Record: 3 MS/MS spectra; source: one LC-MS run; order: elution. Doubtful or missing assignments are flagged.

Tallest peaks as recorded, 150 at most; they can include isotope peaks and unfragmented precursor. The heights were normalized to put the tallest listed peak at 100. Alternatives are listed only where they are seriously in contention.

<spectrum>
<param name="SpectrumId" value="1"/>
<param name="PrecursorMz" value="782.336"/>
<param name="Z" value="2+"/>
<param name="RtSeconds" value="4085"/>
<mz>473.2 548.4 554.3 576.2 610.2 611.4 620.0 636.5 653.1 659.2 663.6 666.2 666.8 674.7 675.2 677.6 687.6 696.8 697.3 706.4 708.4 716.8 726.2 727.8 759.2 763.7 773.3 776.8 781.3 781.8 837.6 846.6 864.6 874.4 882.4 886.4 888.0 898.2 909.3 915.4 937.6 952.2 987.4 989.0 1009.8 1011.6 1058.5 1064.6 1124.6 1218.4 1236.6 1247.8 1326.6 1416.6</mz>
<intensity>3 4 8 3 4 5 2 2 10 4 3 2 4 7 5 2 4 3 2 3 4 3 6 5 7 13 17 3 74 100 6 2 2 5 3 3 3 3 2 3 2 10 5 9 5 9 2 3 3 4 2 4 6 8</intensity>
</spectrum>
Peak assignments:
554.3	y4+
611.4	y5+
726.2	y6+
886.4	y7+
987.4	y8+
1058.5	y9+
1218.4	y10+
696.8	y12++
576.2	b6+
952.2	b9+
1416.6	b13+
708.4	y6-H2O+
659.2	b7-H2O+
548.4	a6+
773.3	precursor-H2O++
Candidates, best first:
  GISSC(+57.02)ATC(+57.02)DGPFYK selected as M+1 (very strong)

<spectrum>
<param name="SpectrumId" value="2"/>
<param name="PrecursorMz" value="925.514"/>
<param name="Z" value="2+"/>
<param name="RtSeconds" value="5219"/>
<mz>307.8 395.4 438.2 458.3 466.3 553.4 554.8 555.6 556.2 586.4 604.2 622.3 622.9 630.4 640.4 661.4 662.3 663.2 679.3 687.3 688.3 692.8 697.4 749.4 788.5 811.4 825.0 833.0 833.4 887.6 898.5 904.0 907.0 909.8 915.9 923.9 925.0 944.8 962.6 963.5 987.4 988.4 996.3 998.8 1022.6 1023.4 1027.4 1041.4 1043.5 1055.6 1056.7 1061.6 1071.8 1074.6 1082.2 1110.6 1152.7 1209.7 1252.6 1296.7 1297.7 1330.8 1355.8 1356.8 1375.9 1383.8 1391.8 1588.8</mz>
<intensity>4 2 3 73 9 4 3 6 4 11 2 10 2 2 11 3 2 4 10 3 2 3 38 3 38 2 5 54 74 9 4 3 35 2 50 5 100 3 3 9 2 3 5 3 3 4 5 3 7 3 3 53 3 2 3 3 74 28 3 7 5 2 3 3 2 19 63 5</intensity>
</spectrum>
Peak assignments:
458.3	y4+
586.4	y5+
687.3	y6+
788.5	y7+
887.6	y8+
1055.6	y10+
1152.7	y11+
1209.7	y12+
1296.7	y13+
1383.8	y14+
833.4	y17++
466.3	b5+
553.4	b6+
640.4	b7+
697.4	b8+
962.6	b11+
1061.6	b12+
1391.8	b15+
622.3	b7-H2O+
679.3	b8-H2O+
1043.5	b12-H2O+
915.9	precursor-H2O++
1056.7	y10+ isotope
1297.7	y13+ isotope
Candidates, best first:
  IAPAISSGPPAVTTQPVSR selected as M+1 (very strong)

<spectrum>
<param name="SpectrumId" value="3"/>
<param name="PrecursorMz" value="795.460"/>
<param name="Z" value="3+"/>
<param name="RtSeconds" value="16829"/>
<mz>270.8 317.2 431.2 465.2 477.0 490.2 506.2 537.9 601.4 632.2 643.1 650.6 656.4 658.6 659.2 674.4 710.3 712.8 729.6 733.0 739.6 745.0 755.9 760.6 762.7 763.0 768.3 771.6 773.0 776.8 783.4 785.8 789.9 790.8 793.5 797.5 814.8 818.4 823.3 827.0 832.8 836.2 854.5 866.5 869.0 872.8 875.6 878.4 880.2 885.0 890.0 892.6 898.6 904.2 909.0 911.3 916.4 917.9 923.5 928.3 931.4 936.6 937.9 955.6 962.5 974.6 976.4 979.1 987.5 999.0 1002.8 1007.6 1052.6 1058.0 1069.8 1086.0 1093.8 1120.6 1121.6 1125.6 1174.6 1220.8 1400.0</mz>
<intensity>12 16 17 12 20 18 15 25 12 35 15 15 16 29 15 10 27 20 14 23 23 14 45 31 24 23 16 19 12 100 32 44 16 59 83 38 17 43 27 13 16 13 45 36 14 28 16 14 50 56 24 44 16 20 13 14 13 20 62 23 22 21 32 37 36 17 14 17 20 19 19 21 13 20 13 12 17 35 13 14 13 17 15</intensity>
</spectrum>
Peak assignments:
1058.0	y19++
1086.0	y20++
710.3	b7+
866.5	b8+
917.9	b17++
1069.8	b20++
Candidates, best first:
  LVGQIAKRQAITNPENTVFGVK selected as M+1 (very weak)

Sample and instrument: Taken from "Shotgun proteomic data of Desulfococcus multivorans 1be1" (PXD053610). Taxon: Desulfococcus multivorans DSM 2059. Cell pellets lysed in urea/thiourea buffer, reduced (DTT), alkylated (iodoacetamide), trypsin in-solution digest; nanoLC trap-column with 25 cm C18, 240-min gradient; captive spray ESI, amaZon speed ETD ion trap, positive mode, top-20 MS/MS. Sample conditions: strain: 1be1 (DSM 2059); material: cells; extract: whole-cell lysate, tryptic digest (soluble proteins, shotgun). Digestion protease: trypsin. Instrument: Bruker Daltonics amaZon series. Low-resolution MS/MS; allow 0.5 m/z on fragment masses.